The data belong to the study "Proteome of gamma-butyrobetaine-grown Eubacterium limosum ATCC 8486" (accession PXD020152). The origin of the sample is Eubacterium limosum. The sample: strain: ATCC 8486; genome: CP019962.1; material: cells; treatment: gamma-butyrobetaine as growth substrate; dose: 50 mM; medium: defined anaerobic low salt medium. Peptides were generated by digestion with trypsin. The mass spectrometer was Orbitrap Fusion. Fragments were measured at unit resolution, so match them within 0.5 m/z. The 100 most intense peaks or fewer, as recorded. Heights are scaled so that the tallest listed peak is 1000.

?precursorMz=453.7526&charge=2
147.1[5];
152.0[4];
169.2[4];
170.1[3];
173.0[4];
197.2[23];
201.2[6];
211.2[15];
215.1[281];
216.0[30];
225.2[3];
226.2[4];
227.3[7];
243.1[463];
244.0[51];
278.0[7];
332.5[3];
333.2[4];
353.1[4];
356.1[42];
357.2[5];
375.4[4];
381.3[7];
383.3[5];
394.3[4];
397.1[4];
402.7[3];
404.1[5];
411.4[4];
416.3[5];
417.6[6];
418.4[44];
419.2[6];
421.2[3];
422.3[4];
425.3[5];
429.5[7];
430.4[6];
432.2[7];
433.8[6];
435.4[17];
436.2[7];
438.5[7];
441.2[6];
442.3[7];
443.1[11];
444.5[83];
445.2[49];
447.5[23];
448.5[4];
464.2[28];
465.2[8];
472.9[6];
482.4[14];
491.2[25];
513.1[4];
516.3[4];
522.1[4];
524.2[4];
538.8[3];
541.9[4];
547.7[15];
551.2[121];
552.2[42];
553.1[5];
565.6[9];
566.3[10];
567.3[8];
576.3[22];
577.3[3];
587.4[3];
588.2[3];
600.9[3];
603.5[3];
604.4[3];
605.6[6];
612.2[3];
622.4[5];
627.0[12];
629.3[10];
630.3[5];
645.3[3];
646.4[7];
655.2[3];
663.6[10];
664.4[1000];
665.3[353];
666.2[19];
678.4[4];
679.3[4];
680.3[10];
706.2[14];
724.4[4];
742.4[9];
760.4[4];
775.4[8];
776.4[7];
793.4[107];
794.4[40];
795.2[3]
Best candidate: IELSSVMK
Confidence in the match: almost certain
Competing matches: -
Mods: none
Monoisotopic mass: 905.4892 Da
Explained intensity: 78%
Cleavages seen: 4 of 7
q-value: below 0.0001
Neutral mass: 905.491 Da
Fragment annotation: a2 (215.1), b2 (243.1), b3 (356.1), b3 iso1 (357.2), p-H2O++ (444.5), y4 (464.2), y4 iso1 (465.2), y5 (551.2), y5 iso1 (552.2), y6 (664.4), y6 iso1 (665.3), y7 (793.4), y7 iso1 (794.4)